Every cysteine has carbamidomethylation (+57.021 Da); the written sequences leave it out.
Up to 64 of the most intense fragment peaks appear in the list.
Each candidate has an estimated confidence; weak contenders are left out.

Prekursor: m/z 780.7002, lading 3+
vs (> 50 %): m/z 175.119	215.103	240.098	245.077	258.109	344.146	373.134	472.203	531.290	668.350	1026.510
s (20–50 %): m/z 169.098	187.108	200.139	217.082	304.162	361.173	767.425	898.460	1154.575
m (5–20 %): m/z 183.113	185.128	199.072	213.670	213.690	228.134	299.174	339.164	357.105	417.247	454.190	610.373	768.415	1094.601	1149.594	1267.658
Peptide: VDEQVSGNDELQQMVHNLER
Estimated confidence: 0.99
Molecular formula: C95H154N30O37S
Monoisotopic mass: 2339.0812 Da
Precursor error: -1.0 ppm
Explained intensity: 82%
Bonds covered: 13 of 19
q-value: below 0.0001
Measured neutral mass: 2339.079 Da
Residues whose order the peaks leave open: V1-D2, V5-E10
Peak assignments: y1 at 175.119, y2 at 304.162, y3 at 417.247, y4 at 531.290, y5 at 668.350, y6 at 767.425, y7 at 898.460, y8 at 1026.510, y9 at 1154.575, y10 at 1267.658, b2 at 215.103, b3 at 344.146, b4 at 472.203, b4-H2O at 454.190, a2 at 187.108, internal QV-CO at 200.139, internal DE-CO at 217.082, internal QV at 228.134, internal EQ-H2O at 240.098, internal DE at 245.077, internal EQ at 258.109, internal DEQ at 373.134

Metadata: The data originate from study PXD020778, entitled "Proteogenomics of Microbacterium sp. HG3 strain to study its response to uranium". This one is from Microbacterium sp. Experimental condition: strain: HG3. The proteins had been digested by trypsin. The instrument was Q Exactive HF.